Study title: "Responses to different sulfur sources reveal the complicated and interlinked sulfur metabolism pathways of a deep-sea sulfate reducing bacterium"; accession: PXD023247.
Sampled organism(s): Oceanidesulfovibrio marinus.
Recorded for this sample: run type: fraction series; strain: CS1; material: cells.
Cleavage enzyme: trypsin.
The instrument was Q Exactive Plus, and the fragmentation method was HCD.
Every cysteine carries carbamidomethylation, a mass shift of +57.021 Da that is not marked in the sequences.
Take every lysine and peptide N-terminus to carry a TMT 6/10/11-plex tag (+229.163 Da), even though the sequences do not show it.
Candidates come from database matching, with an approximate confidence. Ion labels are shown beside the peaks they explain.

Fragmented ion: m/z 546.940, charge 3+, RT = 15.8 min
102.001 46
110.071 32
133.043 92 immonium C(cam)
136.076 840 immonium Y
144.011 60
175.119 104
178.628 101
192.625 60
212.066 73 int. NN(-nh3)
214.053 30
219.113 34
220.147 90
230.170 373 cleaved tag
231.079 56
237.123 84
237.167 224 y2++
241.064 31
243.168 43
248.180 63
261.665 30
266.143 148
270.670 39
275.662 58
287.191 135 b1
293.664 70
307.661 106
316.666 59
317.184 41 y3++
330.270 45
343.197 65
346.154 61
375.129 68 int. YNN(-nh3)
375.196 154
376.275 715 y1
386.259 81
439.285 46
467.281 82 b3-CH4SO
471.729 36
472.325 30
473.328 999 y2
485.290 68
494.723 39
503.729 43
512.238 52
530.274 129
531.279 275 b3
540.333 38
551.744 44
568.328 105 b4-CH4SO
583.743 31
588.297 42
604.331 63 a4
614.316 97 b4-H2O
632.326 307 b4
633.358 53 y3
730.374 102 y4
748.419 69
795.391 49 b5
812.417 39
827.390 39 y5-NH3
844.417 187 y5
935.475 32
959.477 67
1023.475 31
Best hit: GPM(ox)TYNN(-nh3)CPK (low, 50%); or GPM(ox)TYN(-nh3)NCPK (very low, 20%)
The fragments leave the site open.
Measured neutral mass: 1637.798 Da